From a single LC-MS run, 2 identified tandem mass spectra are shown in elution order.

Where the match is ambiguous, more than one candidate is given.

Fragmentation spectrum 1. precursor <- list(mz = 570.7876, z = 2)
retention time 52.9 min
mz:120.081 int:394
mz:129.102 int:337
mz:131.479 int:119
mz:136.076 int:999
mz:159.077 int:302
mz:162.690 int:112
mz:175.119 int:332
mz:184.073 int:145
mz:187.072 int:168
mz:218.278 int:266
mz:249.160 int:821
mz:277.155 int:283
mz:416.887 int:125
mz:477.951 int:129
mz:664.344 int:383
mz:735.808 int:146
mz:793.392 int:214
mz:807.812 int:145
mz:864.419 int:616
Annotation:
175.12	y_1
664.34	y_6
793.39	y_7
864.42	y_8
277.16	b_2
249.16	a_2
120.08	F immonium
136.08	Y immonium
Rank 1: YLAEFAVGDR
Confidence in the match: highly likely, 90%
Calculated monoisotopic mass: 1139.5611 Da; Source protein: 14-3-3 domain-containing protein (KXV57_002878, A0A229W6T3); Species: Aspergillus fumigatus; Observed mass: 1139.561 Da

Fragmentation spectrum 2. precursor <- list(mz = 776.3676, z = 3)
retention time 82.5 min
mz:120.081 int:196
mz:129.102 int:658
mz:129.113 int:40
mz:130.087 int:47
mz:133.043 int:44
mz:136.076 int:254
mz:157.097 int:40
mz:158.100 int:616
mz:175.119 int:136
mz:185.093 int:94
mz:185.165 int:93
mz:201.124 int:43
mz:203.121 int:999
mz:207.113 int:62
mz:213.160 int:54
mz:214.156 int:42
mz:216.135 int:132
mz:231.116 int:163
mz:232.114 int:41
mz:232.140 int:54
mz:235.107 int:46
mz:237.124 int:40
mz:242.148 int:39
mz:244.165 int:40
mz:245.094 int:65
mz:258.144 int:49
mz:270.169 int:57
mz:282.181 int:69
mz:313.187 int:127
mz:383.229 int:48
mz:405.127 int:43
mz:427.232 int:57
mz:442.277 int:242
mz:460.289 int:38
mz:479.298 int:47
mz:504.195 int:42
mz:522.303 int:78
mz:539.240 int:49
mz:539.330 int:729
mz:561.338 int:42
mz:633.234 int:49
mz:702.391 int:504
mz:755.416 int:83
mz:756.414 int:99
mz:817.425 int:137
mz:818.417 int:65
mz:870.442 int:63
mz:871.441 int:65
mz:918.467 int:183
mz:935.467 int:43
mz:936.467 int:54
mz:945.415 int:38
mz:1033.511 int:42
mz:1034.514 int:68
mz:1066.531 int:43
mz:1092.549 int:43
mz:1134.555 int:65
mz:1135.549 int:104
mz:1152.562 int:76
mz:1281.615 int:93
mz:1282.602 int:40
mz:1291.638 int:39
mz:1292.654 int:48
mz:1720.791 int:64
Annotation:
175.12	y_1
232.14	y_2
442.28	y_4
539.33	y_5
270.17	y_5²⁺
702.39	y_6
817.43	y_7
918.47	y_8
1152.56	y_10
1281.62	y_11
231.12	b_2
522.30	y_5-NH3
1134.56	y_10-H2O
1135.55	y_10-NH3
1720.79	y_15-CH4SO
203.12	a_2
157.10	int PS-CO
185.09	int PS
207.11	int SF-CO
216.14	int SK
235.11	int SF
245.09	int PM(+15.99)
313.19	int PSK
405.13	int PM(+15.99)C(+57.02)
504.20	int PM(+15.99)C(+57.02)V
633.23	int PM(+15.99)C(+57.02)VE
120.08	F immonium
129.11	R immonium
133.04	C(cam) immonium
136.08	Y immonium
Rank 1: MVPSKPM(+15.99)C(+57.02)VESFTDYPPLGR
Confidence in the match: almost certain, 98%
Calculated monoisotopic mass: 2326.0796 Da; Source protein: Elongation factor 1-alpha (TEF1, A0A229Y823); Species: Aspergillus fumigatus; Observed mass: 2326.081 Da
Likely co-fragmented peptide: KYSQGNVSAVGVTYDGHTALTR [z=3] - y_4 460.29, y_5 561.34, y_7 755.42, y_8 870.44, y_9 1033.51

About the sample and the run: Material from Aspergillus fumigatus CEA10 was analysed. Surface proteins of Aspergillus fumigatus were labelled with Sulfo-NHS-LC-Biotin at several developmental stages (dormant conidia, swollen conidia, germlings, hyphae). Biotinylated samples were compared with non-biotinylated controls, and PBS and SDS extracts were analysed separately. Proteolysis: trypsin. Tandem mass spectra were obtained on Q Exactive HF.